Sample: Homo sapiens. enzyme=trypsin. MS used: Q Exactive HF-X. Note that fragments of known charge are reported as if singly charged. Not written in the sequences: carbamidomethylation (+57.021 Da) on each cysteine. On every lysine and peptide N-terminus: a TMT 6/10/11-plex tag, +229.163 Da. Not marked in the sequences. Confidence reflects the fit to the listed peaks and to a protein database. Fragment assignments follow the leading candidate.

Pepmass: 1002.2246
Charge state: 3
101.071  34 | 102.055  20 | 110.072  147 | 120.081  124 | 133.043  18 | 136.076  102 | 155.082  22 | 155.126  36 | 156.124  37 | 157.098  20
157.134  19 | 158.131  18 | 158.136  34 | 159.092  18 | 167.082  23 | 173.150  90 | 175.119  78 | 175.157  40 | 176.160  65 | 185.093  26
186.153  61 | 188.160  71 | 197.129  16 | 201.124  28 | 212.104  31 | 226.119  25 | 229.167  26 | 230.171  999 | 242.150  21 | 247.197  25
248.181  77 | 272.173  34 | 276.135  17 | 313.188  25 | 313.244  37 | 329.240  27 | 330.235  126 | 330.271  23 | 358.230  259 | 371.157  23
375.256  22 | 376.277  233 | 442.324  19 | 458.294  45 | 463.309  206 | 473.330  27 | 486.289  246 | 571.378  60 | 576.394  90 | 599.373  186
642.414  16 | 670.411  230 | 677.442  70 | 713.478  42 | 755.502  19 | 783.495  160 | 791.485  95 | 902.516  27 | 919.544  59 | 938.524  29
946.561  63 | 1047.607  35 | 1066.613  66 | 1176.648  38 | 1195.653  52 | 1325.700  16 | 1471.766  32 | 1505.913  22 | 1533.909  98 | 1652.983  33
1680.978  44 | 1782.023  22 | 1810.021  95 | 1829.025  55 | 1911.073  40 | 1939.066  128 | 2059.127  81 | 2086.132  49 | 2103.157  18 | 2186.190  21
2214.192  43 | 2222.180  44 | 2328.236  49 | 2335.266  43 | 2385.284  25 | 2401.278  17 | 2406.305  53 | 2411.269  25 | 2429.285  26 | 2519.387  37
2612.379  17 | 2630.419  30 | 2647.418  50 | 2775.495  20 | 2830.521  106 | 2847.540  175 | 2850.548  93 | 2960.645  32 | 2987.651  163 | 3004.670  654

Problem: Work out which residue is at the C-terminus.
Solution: Lysine (K)

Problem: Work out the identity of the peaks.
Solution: [(101.071, "Q immonium"), (102.055, "E immonium"), (120.081, "F immonium"), (136.076, "Y immonium"), (201.124, "internal-LS"), (230.171, "intact tag"), (242.150, "internal-QL"), (276.135, "internal-FQ"), (313.188, "internal-QLA"), (330.235, "a1"), (358.230, "b1"), (376.277, "y1"), (458.294, "a2"), (463.309, "y2"), (486.289, "b2"), (571.378, "a3"), (576.394, "y3"), (599.373, "b3"), (642.414, "a4"), (670.411, "b4"), (677.442, "y4"), (755.502, "a5"), (783.495, "b5"), (791.485, "y5"), (902.516, "y6-NH3"), (919.544, "y6"), (946.561, "b6"), (1047.607, "b7"), (1066.613, "y7"), (1176.648, "b8"), (1195.653, "y8"), (1471.766, "y10"), (1505.913, "a9"), (1533.909, "b9"), (1652.983, "a10"), (1680.978, "b10"), (1782.023, "a11"), (1810.021, "b11"), (1829.025, "y11"), (1911.073, "a12"), (1939.066, "b12"), (2059.127, "y13"), (2086.132, "b13"), (2186.190, "a14"), (2214.192, "b14"), (2222.180, "y14"), (2328.236, "b15"), (2335.266, "y15"), (2401.278, "a16"), (2406.305, "y16"), (2411.269, "b16-H2O"), (2429.285, "b16"), (2519.387, "y17"), (2612.379, "b18-NH3"), (2630.419, "y18-NH3"), (3004.670, "precursor")]

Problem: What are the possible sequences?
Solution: QQLALYTEKFEEFQNTLSK
Certainty: 99%

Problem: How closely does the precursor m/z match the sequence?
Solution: The computed m/z is 1002.2248; the error is therefore -0.2 ppm.

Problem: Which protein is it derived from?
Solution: Alpha-taxilin (TXLNA, P40222), residues 385 to 403.